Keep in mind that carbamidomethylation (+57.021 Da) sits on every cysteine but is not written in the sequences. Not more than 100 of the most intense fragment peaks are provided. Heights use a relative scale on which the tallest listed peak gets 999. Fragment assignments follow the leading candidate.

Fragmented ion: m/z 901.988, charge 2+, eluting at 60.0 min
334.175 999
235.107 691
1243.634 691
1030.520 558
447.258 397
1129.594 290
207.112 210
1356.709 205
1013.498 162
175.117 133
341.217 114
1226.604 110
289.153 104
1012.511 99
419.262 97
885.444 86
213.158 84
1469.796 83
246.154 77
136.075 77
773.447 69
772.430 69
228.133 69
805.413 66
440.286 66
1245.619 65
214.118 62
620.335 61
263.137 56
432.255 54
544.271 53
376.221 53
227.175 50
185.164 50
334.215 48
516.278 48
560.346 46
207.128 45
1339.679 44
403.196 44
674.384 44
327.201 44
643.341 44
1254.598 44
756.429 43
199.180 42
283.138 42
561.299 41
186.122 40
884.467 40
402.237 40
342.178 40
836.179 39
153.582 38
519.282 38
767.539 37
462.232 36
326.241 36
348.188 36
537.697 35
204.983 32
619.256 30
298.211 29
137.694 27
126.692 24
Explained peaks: 136.075 imm Y | 175.117 y1 | 185.164 VL-CO internal | 186.122 NV-CO internal | 199.180 LI-CO internal | 207.112 a2 | 213.158 VL internal | 214.118 NV internal | 227.175 LI internal | 228.133 IN internal | 235.107 b2 | 246.154 y2 | 263.137 YV internal | 283.138 QPG internal | 326.241 VLI internal | 327.201 INV internal | 334.175 b3 | 341.217 LIN internal | 342.178 NVQ internal | 376.221 YVL internal | 419.262 a4 | 432.255 y4 | 440.286 VLIN internal | 447.258 b4 | 519.282 y5 | 560.346 b5 | 620.335 y6 | 674.384 b6 | 756.429 b7-NH3 | 773.447 b7 | 805.413 y8 | 885.444 y9-NH3 | 1012.511 y10-H2O | 1013.498 y10-NH3 | 1030.520 y10 | 1129.594 y11 | 1226.604 y12-NH3 | 1243.634 y12 | 1339.679 y13-NH3 | 1356.709 y13 | 1469.796 y14
Candidate sequences:
* AYVLINVQPGQTSSVAR 0.99
Chemical formula: C79H131N23O25; Monoisotopic mass: 1801.9686 Da; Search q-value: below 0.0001; Organism: Nitrospira moscoviensis; Order taken from the database: A1-Y2, Q8-P9, G10-Q11, S14-V15

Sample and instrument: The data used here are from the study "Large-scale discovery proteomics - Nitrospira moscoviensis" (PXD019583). The biological material was derived from Nitrospira moscoviensis. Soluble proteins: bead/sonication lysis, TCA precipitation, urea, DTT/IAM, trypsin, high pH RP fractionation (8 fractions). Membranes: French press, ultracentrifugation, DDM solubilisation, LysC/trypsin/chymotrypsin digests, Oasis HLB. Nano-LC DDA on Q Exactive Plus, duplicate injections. Conditions of this sample: run type: fraction series; strain: M-1; genome: NZ_CP011801.1; material: cells; medium: NOB mineral salts medium with nitrite; setting: membrane bioreactor, steady state; extract: soluble protein fraction, high pH reversed-phase fractionated; fraction: high pH fraction 6. Proteins were digested with trypsin.